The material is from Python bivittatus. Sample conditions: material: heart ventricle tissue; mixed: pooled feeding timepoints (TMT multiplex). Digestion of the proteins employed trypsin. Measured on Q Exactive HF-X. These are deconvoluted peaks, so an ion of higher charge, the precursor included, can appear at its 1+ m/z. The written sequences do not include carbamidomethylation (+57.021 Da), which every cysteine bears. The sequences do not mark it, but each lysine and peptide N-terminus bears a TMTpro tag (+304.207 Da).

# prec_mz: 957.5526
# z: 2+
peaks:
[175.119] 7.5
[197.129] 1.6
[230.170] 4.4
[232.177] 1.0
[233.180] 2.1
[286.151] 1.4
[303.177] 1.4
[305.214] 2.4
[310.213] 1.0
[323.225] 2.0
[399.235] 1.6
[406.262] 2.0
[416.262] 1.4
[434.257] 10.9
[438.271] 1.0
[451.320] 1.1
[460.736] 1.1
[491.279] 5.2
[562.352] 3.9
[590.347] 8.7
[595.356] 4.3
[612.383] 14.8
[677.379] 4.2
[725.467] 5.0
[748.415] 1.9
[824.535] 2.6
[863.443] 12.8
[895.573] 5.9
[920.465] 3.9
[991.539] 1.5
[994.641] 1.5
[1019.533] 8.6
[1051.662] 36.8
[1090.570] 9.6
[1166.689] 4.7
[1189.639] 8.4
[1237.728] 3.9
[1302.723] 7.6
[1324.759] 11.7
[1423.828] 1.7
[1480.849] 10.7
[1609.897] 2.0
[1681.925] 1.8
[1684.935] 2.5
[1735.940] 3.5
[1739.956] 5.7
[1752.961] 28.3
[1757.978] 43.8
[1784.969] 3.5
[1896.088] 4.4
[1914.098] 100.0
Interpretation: EGVSADGVAVIPVLQR - confident
Chemical formula: C78[13C]7H145N21[15N]2O26 | Monoisotopic mass: 1913.0907 Da | Precursor error: -0.0 ppm | Matched intensity: 74% | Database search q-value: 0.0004 | Protein match: ADP-sugar pyrophosphatase (NUDT5, A0A9F5IU06) | Organism: Python bivittatus | Order not fixed by the main ion series: P12-V13
Ions assigned: 1914.098 is parent+; 1051.662 is y_10+; 612.383 is y_5+; 863.443 is b_6+; 1324.759 is y_13+; 434.257 is b_1+; 1480.849 is y_15+; 1090.570 is b_9+; 590.347 is b_3+; 1019.533 is b_8+; 1189.639 is b_10+; 1302.723 is b_11+; 175.119 is y_1+; 895.573 is y_8+; 491.279 is b_2+; 725.467 is y_6+; 1166.689 is y_11+; 595.356 is y_5-NH3+; 677.379 is b_4+; 920.465 is b_7+; 562.352 is a_3+; 1237.728 is y_12+; 824.535 is y_7+; 305.214 is tag ion; 406.262 is a_1+; 748.415 is b_5+; 1423.828 is y_14+; 399.235 is y_3-NH3+; 197.129 is internal PV; 994.641 is y_9+; 991.539 is a_8+; 286.151 is y_2-NH3+; 416.262 is y_3+; 303.177 is y_2+; 438.271 is internal PVLQ; 310.213 is internal VIP